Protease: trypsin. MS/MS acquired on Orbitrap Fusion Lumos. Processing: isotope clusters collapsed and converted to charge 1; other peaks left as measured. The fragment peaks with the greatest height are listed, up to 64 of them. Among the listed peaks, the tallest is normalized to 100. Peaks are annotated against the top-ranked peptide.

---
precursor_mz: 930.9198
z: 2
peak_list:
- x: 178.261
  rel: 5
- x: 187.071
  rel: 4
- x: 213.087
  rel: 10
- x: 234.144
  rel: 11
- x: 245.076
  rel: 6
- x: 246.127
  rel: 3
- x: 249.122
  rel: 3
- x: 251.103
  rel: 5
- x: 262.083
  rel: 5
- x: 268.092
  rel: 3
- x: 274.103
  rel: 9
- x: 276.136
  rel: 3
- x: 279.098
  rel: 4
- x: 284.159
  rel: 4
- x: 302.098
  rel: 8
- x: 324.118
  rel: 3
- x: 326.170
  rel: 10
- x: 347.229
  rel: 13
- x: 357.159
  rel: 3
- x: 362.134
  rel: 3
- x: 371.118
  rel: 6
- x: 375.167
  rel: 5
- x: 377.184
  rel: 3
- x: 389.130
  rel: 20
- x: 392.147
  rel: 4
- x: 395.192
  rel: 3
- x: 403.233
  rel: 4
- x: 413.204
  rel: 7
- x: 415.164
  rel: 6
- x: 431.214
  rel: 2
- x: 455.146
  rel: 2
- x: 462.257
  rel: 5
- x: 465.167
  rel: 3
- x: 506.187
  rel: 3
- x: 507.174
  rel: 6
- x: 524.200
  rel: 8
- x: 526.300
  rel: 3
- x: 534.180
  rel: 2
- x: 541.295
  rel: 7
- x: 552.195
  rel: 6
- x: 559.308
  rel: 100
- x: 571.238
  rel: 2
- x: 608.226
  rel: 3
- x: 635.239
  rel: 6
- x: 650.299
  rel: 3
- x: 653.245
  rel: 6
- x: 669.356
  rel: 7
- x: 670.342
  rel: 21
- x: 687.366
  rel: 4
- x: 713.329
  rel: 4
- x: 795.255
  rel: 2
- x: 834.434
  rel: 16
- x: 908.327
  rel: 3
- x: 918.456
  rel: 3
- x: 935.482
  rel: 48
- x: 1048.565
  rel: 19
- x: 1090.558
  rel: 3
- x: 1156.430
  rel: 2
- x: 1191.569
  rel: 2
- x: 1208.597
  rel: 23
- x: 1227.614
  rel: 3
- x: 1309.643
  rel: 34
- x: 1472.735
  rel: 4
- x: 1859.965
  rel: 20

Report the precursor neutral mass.
1859.825 Da, which is the difference m/z − 1.00728 multiplied by 2.

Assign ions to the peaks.
y2 +SK at 234.14, y3 +L at 347.23, y4 +D at 462.26, y5 +P at 559.31, y6 +Q at 687.37, y7 +F at 834.43, y8 +T at 935.48, y9 +I at 1048.57, y10 +C(cam) at 1208.60, y11 +T at 1309.64, b3 +SGE at 274.10, b4 +D at 389.13, b5 +Y at 552.20, b6 +T at 653.25, y5-H2O at 541.30, y6-H2O at 669.36, y6-NH3 at 670.34, y8-NH3 at 918.46, y10-NH3 at 1191.57, b4-H2O at 371.12, b5-H2O at 534.18, b7-H2O at 795.26, a5 at 524.20, internal GE at 187.07, internal PD at 213.09, internal ED at 245.08, internal TF at 249.12, internal DY-CO at 251.10, internal TC(cam) at 262.08, internal FQ at 276.14, internal DY at 279.10, internal GED at 302.10, internal PDL at 326.17, internal TC(cam)I-H2O at 357.16, internal TC(cam)I at 375.17, internal TFQ at 377.18, internal PDLS at 413.20

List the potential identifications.
1. SGEDYTC(cam)ITFQPDLSK [firm]

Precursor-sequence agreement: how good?
Calculated m/z: 930.9196; error: +0.2 ppm.

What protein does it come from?
DNA topoisomerase 2-alpha (Top2a, Q01320), residues 209 to 224.

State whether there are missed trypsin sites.
No.

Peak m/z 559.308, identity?
You are looking at y5 at m/z 559.308, which corresponds to the last 5 residues (PDLSK), charge 1+.